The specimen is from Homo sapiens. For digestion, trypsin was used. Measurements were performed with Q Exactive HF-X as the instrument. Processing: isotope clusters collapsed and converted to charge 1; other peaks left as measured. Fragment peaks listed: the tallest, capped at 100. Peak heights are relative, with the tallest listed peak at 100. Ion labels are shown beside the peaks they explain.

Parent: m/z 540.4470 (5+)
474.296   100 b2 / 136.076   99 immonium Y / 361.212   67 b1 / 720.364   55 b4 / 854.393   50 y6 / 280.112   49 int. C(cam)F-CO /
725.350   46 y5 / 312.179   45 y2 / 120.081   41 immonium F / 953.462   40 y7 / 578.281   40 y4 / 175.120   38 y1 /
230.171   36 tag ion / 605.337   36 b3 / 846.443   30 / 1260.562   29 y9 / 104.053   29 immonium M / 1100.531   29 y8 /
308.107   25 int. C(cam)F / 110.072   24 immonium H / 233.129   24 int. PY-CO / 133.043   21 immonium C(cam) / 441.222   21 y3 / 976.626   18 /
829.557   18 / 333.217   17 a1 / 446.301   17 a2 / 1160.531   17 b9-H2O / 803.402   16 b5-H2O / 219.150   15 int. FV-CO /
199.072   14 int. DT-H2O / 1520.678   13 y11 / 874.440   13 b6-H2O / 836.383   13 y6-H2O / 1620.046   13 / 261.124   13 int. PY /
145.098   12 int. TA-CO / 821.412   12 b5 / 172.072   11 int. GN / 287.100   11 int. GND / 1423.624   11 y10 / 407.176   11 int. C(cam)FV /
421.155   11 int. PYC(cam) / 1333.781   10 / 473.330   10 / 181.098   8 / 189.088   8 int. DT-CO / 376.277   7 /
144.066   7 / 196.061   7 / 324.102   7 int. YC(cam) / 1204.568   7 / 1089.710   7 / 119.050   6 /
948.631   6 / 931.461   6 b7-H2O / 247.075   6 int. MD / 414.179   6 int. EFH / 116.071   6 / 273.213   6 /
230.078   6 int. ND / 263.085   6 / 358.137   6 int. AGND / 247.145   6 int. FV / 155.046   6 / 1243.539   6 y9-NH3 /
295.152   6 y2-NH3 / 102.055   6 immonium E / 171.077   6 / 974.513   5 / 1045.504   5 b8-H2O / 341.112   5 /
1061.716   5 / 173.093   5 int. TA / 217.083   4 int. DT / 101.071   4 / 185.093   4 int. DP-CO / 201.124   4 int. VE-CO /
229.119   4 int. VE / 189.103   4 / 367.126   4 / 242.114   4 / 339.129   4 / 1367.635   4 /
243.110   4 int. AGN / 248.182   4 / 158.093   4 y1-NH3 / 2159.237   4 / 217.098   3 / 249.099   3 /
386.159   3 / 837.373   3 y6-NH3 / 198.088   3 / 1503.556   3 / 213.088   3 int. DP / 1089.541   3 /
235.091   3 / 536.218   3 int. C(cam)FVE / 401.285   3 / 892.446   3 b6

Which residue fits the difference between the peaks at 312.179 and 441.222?
The peaks are 129.043 apart, matching glutamate (E) with residue mass 129.043.

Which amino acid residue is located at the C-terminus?
Arginine [R].

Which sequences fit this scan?
(tmt)-MIMDTAGNDPYC(cam)FVEFHEHR (0.99)

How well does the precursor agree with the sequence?
Theory gives m/z 540.4468; the error is then +0.3 ppm.